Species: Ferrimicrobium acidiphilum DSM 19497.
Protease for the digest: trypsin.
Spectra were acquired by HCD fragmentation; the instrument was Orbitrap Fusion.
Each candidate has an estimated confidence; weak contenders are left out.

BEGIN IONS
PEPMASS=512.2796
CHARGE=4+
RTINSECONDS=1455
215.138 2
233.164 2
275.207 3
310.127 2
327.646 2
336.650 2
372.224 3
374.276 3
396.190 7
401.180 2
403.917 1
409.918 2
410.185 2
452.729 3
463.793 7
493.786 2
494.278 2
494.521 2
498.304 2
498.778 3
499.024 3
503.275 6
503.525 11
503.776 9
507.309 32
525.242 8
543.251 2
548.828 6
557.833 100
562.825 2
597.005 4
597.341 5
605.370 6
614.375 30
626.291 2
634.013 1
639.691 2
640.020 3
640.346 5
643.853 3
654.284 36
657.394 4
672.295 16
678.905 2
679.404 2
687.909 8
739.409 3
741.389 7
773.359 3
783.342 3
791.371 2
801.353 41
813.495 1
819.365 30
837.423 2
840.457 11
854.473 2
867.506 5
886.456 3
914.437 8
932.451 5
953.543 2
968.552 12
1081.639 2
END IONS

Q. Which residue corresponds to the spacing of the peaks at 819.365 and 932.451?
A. The interval measures 113.086 and matches leucine or isoleucine (L/I), residue mass 113.084.

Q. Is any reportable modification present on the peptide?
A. No, none to report.

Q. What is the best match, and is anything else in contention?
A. EQREEFLTSIRPGEVKK
Confidence in the match: 99%

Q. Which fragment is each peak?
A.
275.207 y(2)
374.276 y(3)
657.394 y(6)
813.495 y(7)
463.793 y(8)^2+
507.309 y(9)^2+
557.833 y(10)^2+
372.224 y(10)^3+
614.375 y(11)^2+
409.918 y(11)^3+
687.909 y(12)^2+
597.005 y(15)^3+
639.691 y(16)^3+
543.251 b(4)
672.295 b(5)
336.650 b(5)^2+
819.365 b(6)
410.185 b(6)^2+
932.451 b(7)
886.456 b(15)^2+
498.304 y(9)-H2O^2+
548.828 y(10)-H2O^2+
605.370 y(11)-H2O^2+
678.905 y(12)-H2O^2+
525.242 b(4)-H2O
654.284 b(5)-H2O
327.646 b(5)-H2O^2+
801.353 b(6)-H2O
401.180 b(6)-H2O^2+
914.437 b(7)-H2O
791.371 a(6)
215.138 internal LT
597.341 y(15)^3+ iso1
679.404 y(12)-H2O^2+ iso1